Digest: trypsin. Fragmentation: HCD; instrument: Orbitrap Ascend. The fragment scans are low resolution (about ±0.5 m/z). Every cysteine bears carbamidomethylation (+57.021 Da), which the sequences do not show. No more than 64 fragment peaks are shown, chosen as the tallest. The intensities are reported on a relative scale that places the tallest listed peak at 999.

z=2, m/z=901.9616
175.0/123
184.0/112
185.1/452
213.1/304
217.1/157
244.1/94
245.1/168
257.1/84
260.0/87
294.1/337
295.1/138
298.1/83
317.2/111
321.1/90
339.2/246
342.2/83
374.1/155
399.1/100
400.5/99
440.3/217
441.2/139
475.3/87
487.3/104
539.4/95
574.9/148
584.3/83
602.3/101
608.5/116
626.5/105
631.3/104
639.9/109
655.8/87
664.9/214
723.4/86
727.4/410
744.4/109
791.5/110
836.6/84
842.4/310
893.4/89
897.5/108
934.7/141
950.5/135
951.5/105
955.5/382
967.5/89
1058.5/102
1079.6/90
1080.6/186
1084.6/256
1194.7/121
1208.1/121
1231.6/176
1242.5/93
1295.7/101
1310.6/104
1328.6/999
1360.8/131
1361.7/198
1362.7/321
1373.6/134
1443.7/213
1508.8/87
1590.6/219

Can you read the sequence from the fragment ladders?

Precursor m/z 901.9616, charge 2+, neutral mass 1801.909 Da.

For the y series, read from the C-terminus and start from water plus a proton (19.018):
y? 339.2: +320.2 = perhaps C(+57.02) + C(+57.02)
y? 440.3: +101.1 = T
y? 539.4: +99.1 = V
y? 626.5: +87.1 = S
y? 727.4: +100.9 = T
y? 842.4: +115.0 = D
y? 955.5: +113.1 = L/I
y? 1084.6: +129.1 = E
y? 1231.6: +147.0 = F
y? 1328.6: +97.0 = P
y? 1443.7: +115.1 = D
y? 1590.6: +146.9 = F
From the last y ion up to MH+: 212.3 = a mass that would fit D + P, or L/I + V

The b ions, taken from the N-terminus, build up from a proton (1.007):
b2 213.1: +212.1 = a mass that would fit D + P, or L/I + V
b4 475.3: +262.2 = a mass that would fit D + F, or D + M(+15.99), or M + M, or V + Y

That gives [212.1 Da]FDPFELDTSVT[320.2 Da]; these steps do not settle the rest. Each L may be isoleucine.

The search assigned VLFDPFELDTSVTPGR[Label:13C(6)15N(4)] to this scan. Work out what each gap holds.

212.1: VL, 212.152 by calculation
320.2: PGR[Label:13C(6)15N(4)], 320.184 by calculation
Peptide mass: 1801.913 Da (calculated).

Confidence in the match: confident
Peak identities: y12 = 1328.6 | y1 or a2 = 185.1 | y7 = 727.4 | y9 = 955.5 | y8 = 842.4 | b2 = 213.1 | y10 = 1084.6 | y3 = 339.2 | y14 = 1590.6 | y4 = 440.3 | y12 2+ = 664.9 | y13 = 1443.7 | y11 = 1231.6 | y6 = 626.5 | b9-H2O = 1058.5 | y5 = 539.4 | y3-H2O = 321.1 | b4 = 475.3 | b3-H2O = 342.2